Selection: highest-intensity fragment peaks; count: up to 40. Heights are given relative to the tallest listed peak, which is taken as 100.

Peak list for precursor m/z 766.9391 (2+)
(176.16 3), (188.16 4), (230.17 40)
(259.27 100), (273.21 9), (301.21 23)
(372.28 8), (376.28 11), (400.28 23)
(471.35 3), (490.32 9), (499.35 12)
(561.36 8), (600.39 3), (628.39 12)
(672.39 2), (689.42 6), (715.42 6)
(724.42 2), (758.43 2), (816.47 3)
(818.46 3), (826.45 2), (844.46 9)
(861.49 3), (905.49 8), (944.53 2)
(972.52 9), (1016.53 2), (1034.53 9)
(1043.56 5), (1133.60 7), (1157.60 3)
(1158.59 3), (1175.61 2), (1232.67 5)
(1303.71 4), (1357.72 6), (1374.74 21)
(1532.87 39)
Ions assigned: 376.28 [y1] | 490.32 [y2] | 561.36 [y3] | 689.42 [y4] | 818.46 [y5] | 905.49 [y6] | 1034.53 [y7] | 1133.60 [y8] | 1232.67 [y9] | 301.21 [b1] | 400.28 [b2] | 499.35 [b3] | 628.39 [b4] | 715.42 [b5] | 844.46 [b6] | 972.52 [b7] | 1043.56 [b8] | 1157.60 [b9] | 672.39 [y4-NH3] | 1016.53 [y7-H2O] | 826.45 [b6-H2O] | 273.21 [a1] | 372.28 [a2] | 471.35 [a3] | 600.39 [a4] | 816.47 [a6] | 944.53 [a7] | 758.43 [p-NH3++] | 1532.87 [p] | 230.17 [cleaved tag]
Likeliest peptide: (+229.16)-AVVESEQANK(+229.16)
Chance of being right: 99%
Other candidates: none close
PTMs: a TMT 6/10/11-plex tag on the N-terminus and a TMT 6/10/11-plex tag on K10
Molecular formula: C60[13C]8H115N15[15N]2O22
Monoisotopic mass: 1531.8612 Da
Cleavages seen: 9 of 9
Source protein: Small ribosomal subunit protein bS1 homolog (ypfD, P38494)
Protein positions: 168-177
Protein's organism: Bacillus subtilis
Order not shown by the fragments: none

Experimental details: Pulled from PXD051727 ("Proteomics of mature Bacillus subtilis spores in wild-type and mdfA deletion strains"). The sample was prepared from Bacillus subtilis PY79. Recorded for this sample: strain: PY79; material: mature spores; extract: high pH reversed-phase peptide fraction; fraction: 3. The peptides come from proteins digested with trypsin. Which instrument? Orbitrap Fusion.